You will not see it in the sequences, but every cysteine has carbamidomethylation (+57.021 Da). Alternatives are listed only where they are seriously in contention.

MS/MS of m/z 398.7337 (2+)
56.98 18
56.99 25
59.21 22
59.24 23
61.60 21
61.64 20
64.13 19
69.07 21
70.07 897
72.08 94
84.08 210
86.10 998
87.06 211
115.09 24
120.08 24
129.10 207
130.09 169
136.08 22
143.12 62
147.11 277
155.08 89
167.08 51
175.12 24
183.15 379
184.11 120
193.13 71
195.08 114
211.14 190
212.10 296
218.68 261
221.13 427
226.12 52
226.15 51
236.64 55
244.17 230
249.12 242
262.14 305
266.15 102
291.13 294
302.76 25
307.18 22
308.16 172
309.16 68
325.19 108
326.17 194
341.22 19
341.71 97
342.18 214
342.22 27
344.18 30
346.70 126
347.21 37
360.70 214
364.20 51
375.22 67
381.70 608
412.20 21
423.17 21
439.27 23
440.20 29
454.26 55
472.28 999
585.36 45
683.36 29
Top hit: NPLPLDK
Est. probability: 99%
Competing matches: none
Mods: none
Elemental formula: C36H61N9O11
Theoretical neutral mass: 795.4491 Da
Precursor mass error: +4.8 ppm
Explained intensity: 62%
Bonds covered: 6 of 6
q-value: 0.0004
Taxon: Drosophila melanogaster
Precursor neutral mass: 795.453 Da
Ions assigned:
Imm-P: 70.07
Imm-K-NH3: 84.08
Imm-L/I: 86.10
a1: 87.06
y1-H2O: 129.10
y1-NH3: 130.09
y1: 147.11
int(PL-CO): 183.15
a2: 184.11
b2-NH3: 195.08
int(PL): 211.14
b2: 212.10
y4 2+: 236.64
y2: 262.14
b3-H2O: 307.18
b3-NH3: 308.16
b3: 325.19
int(PLD): 326.17
y6 2+: 341.71
y3: 375.22
y4-H2O: 454.26
y4: 472.28
y5: 585.36

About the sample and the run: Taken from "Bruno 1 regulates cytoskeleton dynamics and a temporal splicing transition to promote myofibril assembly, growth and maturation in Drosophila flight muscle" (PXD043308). The sample derives from Drosophila melanogaster. Sample details: material: flight muscle. Proteins were digested with trypsin. Measured on Q Exactive HF (HCD).